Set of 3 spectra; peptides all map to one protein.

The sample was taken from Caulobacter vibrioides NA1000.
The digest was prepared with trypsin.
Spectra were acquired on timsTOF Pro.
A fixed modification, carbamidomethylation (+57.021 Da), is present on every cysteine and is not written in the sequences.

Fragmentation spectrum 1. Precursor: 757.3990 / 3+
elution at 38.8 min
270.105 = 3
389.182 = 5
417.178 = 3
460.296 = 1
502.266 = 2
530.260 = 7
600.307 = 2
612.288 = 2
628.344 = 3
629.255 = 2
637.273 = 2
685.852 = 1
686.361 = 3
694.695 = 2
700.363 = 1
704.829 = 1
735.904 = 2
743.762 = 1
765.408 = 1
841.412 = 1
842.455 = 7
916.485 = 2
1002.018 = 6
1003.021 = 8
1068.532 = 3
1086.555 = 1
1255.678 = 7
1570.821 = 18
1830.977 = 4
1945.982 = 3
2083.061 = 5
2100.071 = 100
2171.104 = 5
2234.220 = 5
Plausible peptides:
1) VAPGDFLTVDGQLVAEREPTR, 99%
Matched peaks:
mz,ion
417.18,internal PGDF
502.27,y4
530.26,internal PGDFL
628.34,y11++
685.85,y12++
700.36,b7
841.41,y7-NH3
842.46,y15++
1002.02,y18++
1255.68,y11
1570.82,y14
1830.98,y16
1945.98,y17
2083.06,y19-NH3
2100.07,y19
2171.10,y20

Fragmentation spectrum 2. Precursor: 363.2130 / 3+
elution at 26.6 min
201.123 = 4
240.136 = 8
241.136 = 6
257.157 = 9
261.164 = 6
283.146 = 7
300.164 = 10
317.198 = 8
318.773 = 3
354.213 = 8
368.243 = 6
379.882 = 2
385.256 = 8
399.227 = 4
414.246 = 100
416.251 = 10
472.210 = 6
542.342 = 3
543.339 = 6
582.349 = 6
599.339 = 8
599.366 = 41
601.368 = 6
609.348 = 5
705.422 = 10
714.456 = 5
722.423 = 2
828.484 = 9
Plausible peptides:
1) FIDIGKPAAR, 99%
Matched peaks:
mz,ion
240.14,internal PAA
261.16,b2
300.16,y3-NH3
317.20,y3
354.21,internal GKPA
399.23,internal IDIG
414.25,y4
542.34,y5
582.35,y6-NH3
599.37,y6

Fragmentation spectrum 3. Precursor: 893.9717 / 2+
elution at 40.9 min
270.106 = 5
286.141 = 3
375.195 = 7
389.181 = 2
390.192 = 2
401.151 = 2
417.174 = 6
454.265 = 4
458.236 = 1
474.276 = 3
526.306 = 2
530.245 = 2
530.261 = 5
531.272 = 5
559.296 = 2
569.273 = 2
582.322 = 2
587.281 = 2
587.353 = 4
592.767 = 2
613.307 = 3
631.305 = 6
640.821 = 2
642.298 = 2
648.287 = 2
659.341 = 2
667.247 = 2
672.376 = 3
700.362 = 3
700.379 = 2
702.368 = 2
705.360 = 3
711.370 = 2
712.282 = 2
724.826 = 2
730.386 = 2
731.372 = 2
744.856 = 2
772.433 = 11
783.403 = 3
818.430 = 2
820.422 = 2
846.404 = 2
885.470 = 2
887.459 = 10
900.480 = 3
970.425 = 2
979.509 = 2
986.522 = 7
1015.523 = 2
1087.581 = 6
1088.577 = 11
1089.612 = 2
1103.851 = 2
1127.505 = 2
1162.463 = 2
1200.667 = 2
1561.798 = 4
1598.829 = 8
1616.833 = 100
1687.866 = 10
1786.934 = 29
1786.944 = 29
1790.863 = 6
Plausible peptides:
1) VAPGDFLTVDGQLVAER, 99%
Matched peaks:
mz,ion
375.20,y3
474.28,y4
530.26,internal PGDFL
569.27,b6-H2O
587.28,b6
587.35,y5
631.31,internal PGDFLT
672.38,a7
700.36,b7
772.43,y7
783.40,b8-H2O
885.47,parent-NH3++
887.46,y8
900.48,b9
986.52,y9
1015.52,b10
1087.58,y10
1200.67,y11
1598.83,y15-H2O
1616.83,y15
1687.87,y16
1786.93,parent

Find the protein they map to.
Pseudouridine synthase (CCNA_00230, A0A0H3C6A3).

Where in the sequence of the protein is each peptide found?
VAPGDFLTVDGQLVAER (66-82), VAPGDFLTVDGQLVAEREPTR (66-86), FIDIGKPAAR (364-373).

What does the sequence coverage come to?
They account for 31 of the protein's 412 residues (8%).